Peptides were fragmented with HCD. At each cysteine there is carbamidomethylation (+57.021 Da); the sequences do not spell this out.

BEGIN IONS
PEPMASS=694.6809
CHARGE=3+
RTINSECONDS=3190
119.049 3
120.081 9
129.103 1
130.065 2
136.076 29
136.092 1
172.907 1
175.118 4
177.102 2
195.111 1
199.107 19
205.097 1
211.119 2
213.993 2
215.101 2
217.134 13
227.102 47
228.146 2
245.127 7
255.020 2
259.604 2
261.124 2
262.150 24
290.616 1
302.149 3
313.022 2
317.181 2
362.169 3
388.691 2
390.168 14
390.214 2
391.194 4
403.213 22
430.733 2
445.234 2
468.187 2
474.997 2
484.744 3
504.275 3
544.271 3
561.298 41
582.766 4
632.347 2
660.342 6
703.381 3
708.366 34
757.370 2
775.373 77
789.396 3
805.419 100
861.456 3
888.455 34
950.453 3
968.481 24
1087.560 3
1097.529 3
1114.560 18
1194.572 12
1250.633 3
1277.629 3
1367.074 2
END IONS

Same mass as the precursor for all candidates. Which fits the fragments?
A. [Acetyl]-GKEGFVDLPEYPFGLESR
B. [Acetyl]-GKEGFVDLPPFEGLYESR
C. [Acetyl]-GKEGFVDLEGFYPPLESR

Answer A: [Acetyl]-GKEGFVDLPEYPFGLESR. Counting the matched b and y ions gives 15 for A, 8 for B and 9 for C.

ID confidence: 90%
Identified fragments:
175.12 y1
262.15 y2
391.19 y3
504.28 y4
561.30 y5
708.37 y6
805.42 y7
403.21 y7++
968.48 y8
484.74 y8++
1097.53 y9
1194.57 y10
660.34 b6
775.37 b7
888.46 b8
245.13 y2-NH3
544.27 y5-NH3
177.10 int(GF-CO)
199.11 int(PE-CO)
205.10 int(GF)
215.10 int(VD)
227.10 int(PE)
261.12 int(YP)
302.15 int(PFG)
362.17 int(FVD)
390.17 int(PEY)
120.08 F immonium
136.08 Y immonium